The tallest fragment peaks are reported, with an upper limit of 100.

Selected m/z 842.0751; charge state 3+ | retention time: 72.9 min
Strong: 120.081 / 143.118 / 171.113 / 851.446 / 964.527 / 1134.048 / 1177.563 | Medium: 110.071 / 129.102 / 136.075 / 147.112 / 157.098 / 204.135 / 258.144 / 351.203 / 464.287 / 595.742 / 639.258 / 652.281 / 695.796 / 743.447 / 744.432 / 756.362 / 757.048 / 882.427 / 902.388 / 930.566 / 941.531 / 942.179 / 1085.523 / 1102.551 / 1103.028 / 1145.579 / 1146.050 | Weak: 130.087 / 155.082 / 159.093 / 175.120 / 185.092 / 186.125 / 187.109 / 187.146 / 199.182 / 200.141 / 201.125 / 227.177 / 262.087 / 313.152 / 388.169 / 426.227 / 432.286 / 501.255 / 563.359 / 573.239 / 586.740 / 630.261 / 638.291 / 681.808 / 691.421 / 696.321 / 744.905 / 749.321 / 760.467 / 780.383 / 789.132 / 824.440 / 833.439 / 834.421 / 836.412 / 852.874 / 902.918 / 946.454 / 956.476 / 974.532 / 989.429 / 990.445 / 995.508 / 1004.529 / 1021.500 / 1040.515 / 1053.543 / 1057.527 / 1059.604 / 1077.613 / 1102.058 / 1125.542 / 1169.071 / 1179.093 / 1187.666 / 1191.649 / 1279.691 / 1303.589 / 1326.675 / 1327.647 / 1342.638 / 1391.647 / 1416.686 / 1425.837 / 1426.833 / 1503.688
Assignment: AVSPGAMFHNM[Oxidation]SSNIIC[Carbamidomethyl]QVLFGK
Reliability: strong, 90%
Other contenders: AVSPGAM[Oxidation]FHNMSSNIIC[Carbamidomethyl]QVLFGK (very weak, 5%)
The site of the modification is ambiguous.
Elemental formula: C110H174N30O32S3
Error: -1.5 ppm
Neutral mass: 2523.203 Da
Order not shown by the fragments: A1-V2, G5-A6, M7-F8, H9-S13
Explained peaks under the best match:
  147.112 y1
  204.135 y2
  351.203 y3
  464.287 y4
  563.359 y5
  691.421 y6
  851.446 y7
  426.227 y7²⁺
  964.527 y8
  1077.613 y9
  1191.649 y10
  882.427 y15²⁺
  1021.500 y17²⁺
  1085.523 y19²⁺
  1134.048 y20²⁺
  756.362 y20³⁺
  1177.563 y21²⁺
  171.113 b2
  258.144 b3
  129.102 y1-H2O
  130.087 y1-NH3
  186.125 y2-H2O
  187.109 y2-NH3
  834.421 y7-NH3
  1125.542 y20-NH3²⁺
  143.118 a2
  836.412 prec-NH3³⁺
  155.082 int PG
  157.098 int SP-CO
  185.092 int SP
  199.182 int II-CO
  227.177 int II
  262.087 int NM[Oxidation]
  313.152 int SPGA
  110.071 imm H
  120.081 imm F

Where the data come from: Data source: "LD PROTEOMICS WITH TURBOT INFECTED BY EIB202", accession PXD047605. Organism of origin: Scophthalmus maximus. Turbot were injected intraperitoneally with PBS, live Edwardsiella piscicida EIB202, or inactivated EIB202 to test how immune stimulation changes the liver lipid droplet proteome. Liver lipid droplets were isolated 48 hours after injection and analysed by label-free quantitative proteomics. Sample details: material: liver lipid droplets; time: 48 hours post-injection; treatment: PBS injection (control). The sample was digested using trypsin. The instrument was Q Exactive HF, and the fragmentation method was HCD.